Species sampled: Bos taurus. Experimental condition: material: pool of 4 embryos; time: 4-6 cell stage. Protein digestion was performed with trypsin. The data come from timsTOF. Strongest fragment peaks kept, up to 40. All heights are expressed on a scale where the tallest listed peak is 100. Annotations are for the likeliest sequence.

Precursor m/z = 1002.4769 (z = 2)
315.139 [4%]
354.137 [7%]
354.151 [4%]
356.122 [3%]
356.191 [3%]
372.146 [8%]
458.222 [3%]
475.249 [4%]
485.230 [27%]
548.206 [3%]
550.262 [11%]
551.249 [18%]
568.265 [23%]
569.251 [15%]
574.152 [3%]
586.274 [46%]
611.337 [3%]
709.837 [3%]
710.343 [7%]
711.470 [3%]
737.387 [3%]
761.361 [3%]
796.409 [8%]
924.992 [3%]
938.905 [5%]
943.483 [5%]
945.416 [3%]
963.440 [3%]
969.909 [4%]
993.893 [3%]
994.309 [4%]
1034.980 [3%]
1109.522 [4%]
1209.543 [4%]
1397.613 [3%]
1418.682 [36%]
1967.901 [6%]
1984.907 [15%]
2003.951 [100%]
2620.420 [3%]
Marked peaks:
m/z 1418.682: y13
m/z 709.837: y13 2+
m/z 372.146: b3 +EQN
m/z 485.230: b4 +L
m/z 586.274: b5 +T
m/z 796.409: b7 +PL
m/z 943.483: b8 +F
m/z 354.137: b3-H2O
m/z 568.265: b5-H2O
m/z 569.251: b5-NH3
m/z 2003.951: precursor
m/z 356.191: QNL internal
Potential peptides: {"EQNLTPLFNDGENSQGLK": "90%"}
PTMs: none; Formula: C85H134N24O32; Calculated monoisotopic mass: 2002.9596 Da; Precursor mass error: -10.2 ppm; Bond coverage: 5 of 17; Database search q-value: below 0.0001; Source protein: Erythroid differentiation regulatory factor 1 (EDRF1, A0AAA9TFU8); Location: 284-301; Observed mass: 2002.939 Da